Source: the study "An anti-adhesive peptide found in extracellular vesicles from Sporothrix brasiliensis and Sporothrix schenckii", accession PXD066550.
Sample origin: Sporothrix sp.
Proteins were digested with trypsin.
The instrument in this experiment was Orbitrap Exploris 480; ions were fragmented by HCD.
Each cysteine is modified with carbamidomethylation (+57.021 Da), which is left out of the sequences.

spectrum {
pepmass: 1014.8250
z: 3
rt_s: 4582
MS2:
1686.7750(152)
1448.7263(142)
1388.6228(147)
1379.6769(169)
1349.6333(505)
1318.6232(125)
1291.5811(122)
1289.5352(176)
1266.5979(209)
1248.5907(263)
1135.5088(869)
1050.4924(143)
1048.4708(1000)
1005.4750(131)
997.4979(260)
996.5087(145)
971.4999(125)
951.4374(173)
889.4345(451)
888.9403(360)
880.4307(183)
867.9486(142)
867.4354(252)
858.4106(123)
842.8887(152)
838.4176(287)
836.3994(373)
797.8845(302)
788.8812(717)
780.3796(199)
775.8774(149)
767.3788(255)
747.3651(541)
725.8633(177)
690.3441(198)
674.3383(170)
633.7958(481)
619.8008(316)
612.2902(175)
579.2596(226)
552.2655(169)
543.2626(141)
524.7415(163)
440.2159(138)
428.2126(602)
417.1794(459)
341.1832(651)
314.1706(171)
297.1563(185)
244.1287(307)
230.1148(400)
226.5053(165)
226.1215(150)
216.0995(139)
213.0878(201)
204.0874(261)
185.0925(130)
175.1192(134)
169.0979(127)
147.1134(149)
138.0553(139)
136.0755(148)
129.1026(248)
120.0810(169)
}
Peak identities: no ion series assigned
Peptide: none found